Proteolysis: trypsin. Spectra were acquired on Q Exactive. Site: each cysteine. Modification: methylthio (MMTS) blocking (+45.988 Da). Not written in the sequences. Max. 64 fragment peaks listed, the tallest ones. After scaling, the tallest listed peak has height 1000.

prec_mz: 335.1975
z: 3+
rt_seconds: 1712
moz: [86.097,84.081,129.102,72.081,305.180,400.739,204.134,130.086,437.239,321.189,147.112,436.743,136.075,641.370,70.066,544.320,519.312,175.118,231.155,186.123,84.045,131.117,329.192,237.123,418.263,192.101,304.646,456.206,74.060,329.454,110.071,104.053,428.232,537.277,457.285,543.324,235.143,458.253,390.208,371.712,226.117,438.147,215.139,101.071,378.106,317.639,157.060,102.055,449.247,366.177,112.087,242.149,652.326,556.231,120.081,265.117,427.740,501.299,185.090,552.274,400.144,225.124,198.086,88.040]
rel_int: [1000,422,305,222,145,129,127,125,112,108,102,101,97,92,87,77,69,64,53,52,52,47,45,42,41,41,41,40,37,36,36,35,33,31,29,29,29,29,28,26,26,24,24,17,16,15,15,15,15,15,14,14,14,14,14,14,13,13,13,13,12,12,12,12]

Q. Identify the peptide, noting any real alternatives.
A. KLESQLSAK
ID confidence: fairly high

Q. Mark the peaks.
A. 86.097 imm L/I; 84.081 imm K-NH3; 129.102 y1-H2O; 305.180 y3; 130.086 y1-NH3; 147.112 y1; 84.045 imm E-H2O; 329.192 precursor-H2O(3+); 418.263 y4; 74.060 y1(2+); 458.253 b4; 101.071 imm Q; 102.055 imm E

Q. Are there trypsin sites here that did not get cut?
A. It contains 1, located after K1.